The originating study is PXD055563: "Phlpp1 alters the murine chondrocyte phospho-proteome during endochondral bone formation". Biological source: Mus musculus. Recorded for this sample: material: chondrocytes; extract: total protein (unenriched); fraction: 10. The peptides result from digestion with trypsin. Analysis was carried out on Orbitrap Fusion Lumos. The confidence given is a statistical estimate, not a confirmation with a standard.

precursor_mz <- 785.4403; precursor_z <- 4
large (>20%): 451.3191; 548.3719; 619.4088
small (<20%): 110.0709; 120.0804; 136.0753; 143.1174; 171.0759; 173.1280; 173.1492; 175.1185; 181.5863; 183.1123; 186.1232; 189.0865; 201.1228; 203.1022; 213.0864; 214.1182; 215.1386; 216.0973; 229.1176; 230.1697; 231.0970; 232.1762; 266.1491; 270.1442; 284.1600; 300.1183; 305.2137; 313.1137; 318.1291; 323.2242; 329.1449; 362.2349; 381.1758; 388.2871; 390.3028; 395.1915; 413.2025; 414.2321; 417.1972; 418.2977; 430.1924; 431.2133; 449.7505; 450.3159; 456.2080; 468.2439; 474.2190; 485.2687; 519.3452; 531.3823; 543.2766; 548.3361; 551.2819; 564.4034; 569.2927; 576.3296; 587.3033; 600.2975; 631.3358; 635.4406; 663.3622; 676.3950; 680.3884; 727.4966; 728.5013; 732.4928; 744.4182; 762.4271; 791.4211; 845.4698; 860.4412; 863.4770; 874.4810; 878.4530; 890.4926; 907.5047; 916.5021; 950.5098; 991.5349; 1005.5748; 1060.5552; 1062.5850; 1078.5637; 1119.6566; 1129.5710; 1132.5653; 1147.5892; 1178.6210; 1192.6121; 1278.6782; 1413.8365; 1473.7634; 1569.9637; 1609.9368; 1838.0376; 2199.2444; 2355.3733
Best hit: ISTEVGITNVDLSTVDK(tmtpro)DQSIAPK(tmtpro)
Posterior probability: 90%
Mass error: +0.1 ppm; Backbone bonds with an ion: 9 of 23; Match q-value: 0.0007; Taxon: Mus musculus; Measured neutral mass: 3137.732 Da
Ion assignments:
  548.3719 y2
  451.3191 y1
  619.4088 y3
  305.2137 intact tag
  201.1228 b2
  663.3622 internal DK(tmtpro)D
  284.1600 b3-H2O
  300.1183 internal STE-H2O
  173.1280 a2
  762.4271 internal VDK(tmtpro)D
  318.1291 internal STE
  1609.9368 y9
  430.1924 internal TNVD
  417.1972 internal STEV
  587.3033 b6
  183.1123 b2-H2O
  413.2025 b4-H2O
  431.2133 b4
  791.4211 internal DK(tmtpro)DQ
  569.2927 b6-H2O
  732.4928 y4
  676.3950 internal K(tmtpro)DQ
  1129.5710 b11
  329.1449 internal NVD